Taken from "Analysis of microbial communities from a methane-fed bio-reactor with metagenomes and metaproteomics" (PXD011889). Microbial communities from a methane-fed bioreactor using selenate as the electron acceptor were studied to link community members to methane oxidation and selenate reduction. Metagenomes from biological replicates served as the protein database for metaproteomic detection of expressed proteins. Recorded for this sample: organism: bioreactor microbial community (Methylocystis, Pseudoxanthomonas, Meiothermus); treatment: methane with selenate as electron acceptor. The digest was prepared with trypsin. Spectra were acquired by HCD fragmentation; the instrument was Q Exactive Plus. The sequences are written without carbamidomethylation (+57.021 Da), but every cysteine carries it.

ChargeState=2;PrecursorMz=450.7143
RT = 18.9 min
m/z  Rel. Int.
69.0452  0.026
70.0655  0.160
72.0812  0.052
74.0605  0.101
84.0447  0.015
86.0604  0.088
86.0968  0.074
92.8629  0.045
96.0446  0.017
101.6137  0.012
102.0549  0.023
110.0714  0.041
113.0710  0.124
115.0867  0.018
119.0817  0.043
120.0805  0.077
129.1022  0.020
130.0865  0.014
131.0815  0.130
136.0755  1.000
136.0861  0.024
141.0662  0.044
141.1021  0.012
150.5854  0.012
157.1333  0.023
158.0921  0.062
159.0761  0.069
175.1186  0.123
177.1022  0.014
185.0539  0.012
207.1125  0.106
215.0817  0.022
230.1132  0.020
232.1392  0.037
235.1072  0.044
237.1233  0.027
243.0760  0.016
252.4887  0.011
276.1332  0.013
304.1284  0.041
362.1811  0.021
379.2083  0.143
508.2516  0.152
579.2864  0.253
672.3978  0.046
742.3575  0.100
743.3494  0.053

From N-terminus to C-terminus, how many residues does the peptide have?
Its length is 8 residues.

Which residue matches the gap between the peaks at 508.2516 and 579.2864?
For a gap of 71.0348, the match is alanine (A), with residue mass 71.0371.

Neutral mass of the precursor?
It comes to 899.414 Da, via (m/z − 1.00728) × 2.

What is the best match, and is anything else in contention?
GTYAEGFR 99%

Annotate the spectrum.
74.0605 T immonium | 84.0447 E-H2O immonium | 102.0549 E immonium | 120.0805 F immonium | 131.0815 a2 | 136.0755 Y immonium | 141.0662 b2-H2O | 158.0921 y1-NH3 | 159.0761 b2 | 175.1186 y1 | 207.1125 internal YA-CO | 235.1072 internal YA | 304.1284 b3-H2O | 362.1811 y3-NH3 | 379.2083 y3 | 508.2516 y4 | 579.2864 y5 | 742.3575 y6

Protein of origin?
TonB-dependent receptor (IAE60_08200, A0A7G9TGZ4, Pseudoxanthomonas mexicana), residues 626 to 633.